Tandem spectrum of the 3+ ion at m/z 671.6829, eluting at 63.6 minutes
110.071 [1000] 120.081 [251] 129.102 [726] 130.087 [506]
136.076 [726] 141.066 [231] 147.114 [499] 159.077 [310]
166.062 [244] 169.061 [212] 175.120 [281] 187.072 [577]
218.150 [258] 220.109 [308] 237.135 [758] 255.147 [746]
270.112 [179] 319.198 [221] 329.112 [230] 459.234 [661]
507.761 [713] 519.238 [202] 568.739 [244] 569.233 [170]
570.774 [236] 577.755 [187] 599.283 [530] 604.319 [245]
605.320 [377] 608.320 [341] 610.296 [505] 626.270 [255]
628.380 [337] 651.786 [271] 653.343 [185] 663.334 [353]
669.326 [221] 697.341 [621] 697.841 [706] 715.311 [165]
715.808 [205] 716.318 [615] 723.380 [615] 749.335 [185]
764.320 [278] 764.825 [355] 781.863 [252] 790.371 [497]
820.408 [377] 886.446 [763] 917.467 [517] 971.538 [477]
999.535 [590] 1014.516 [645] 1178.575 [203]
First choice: (cam)-RPPSDLYLPPPDHGAPAR
Estimated confidence: very low, 35%
Next best: something else (moderate, 65%)
Precursor neutral mass: 2012.027 Da
Fragment annotation:
- immonium H, 110.071
- immonium Y, 136.076
- y1, 175.120
- y9++, 459.234
- y10++, 507.761
- b5, 610.296
- b6, 723.380
- y8, 820.408
- b7, 886.446
- y9, 917.467
- a8, 971.538
- b8, 999.535
- y10, 1014.516

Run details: Digest: trypsin. MS/MS fragmentation: HCD.